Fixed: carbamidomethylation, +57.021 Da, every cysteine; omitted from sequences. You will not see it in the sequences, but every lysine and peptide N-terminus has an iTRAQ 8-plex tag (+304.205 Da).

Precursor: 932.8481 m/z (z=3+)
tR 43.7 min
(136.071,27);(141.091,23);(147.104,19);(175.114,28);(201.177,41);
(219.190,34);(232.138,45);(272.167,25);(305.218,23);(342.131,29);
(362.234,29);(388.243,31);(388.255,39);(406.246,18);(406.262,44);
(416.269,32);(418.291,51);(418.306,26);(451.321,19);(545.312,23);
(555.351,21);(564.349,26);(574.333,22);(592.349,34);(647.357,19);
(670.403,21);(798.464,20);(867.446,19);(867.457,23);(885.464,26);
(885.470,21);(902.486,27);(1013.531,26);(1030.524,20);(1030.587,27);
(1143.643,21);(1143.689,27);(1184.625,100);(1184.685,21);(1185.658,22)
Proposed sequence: IHDQSLADLQEVLQQQTEAIGR (90%)
PTMs: only the fixed ones
Elemental formula: C112[13C]7H198N35[15N]O41
Monoisotopic mass: 2795.4720 Da
Explained intensity: 32%
Cleavages seen: 9 of 21
Order taken from the database: D3-S5, L6-D8, L9-L13, Q15-T17, A19-I20, G21-R22
Interpreted peaks: y2 = 232.14, y4 = 416.27, b1 = 418.29, y5 = 545.31, b2 = 555.35, b5-H2O = 867.46, b5 = 885.47, y8 = 902.49, y9 = 1030.52, b8 = 1184.63

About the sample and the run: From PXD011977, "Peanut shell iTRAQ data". In terms of species, the sample is from Arachis hypogaea. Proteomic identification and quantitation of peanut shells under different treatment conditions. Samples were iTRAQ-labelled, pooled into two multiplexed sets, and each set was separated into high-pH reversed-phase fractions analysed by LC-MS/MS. Experimental condition: run type: fraction series; material: shell; extract: high-pH reversed-phase peptide fraction; itraq channels: mixed treatment conditions. The proteins underwent trypsin digestion. Which instrument? TripleTOF 5600.